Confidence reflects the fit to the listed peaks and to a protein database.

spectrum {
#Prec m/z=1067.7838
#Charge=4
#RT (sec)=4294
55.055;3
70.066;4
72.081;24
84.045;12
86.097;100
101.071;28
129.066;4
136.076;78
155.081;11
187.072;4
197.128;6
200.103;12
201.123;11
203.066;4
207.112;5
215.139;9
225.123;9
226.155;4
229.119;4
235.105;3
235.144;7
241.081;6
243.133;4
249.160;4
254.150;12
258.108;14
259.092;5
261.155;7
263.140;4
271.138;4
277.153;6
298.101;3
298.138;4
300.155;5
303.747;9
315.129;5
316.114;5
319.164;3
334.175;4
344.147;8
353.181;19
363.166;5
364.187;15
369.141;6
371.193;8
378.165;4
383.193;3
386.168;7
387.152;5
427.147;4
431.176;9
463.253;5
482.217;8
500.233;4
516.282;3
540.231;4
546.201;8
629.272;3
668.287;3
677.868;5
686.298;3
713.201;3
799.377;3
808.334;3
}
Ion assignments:
y2 +NK	261.155
y12++	677.868
b2 +EL	243.133
b3 +Q	371.193
b4 +E	500.233
b5 +E	629.272
b6 +G	686.298
b7 +L	799.377
b2-H2O	225.123
b3-H2O	353.181
b4-H2O	482.217
b6-H2O	668.287
a2	215.139
internal-PG	155.081
internal-EG	187.072
internal-VP	197.128
internal-AQ	200.103
internal-SL	201.123
internal-DS	203.066
internal-YA-CO	207.112
internal-LD	229.119
internal-YA	235.105
internal-YV-CO	235.144
internal-EE-H2O	241.081
internal-LY-CO	249.160
internal-VPG	254.150
internal-QE	258.108
internal-EE	259.092
internal-YV	263.140
internal-AQA	271.138
internal-LY	277.153
internal-EEG-H2O	298.101
internal-EGL	300.155
internal-QAD	315.129
internal-EEG	316.114
internal-GLY	334.175
internal-LDD	344.147
internal-YAQ	363.166
internal-SLY	364.187
internal-QEE-H2O	369.141
internal-YVD	378.165
internal-GVPE	383.193
internal-AQAD	386.168
internal-QEE	387.152
internal-DSLD	431.176
internal-SLYV	463.253
immonium P	70.066
immonium V	72.081
immonium E-H2O	84.045
immonium L/I	86.097
immonium Q	101.071
immonium Y	136.076
Proposed peptide: ELQEEGLYVDSLDDLYAQADAISLYVPGVPENHHLINK (about even)

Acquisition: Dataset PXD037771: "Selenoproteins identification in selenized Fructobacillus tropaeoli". Sample: Fructobacillus tropaeoli. Sample conditions: strain: CRL 2034; material: cell-free extract; medium: MRSf; time: 24 h growth; extract: size-exclusion chromatography selenium peak fraction, trypsin digest. The proteins were cleaved with trypsin. Run on Q Exactive HF, fragmented with HCD.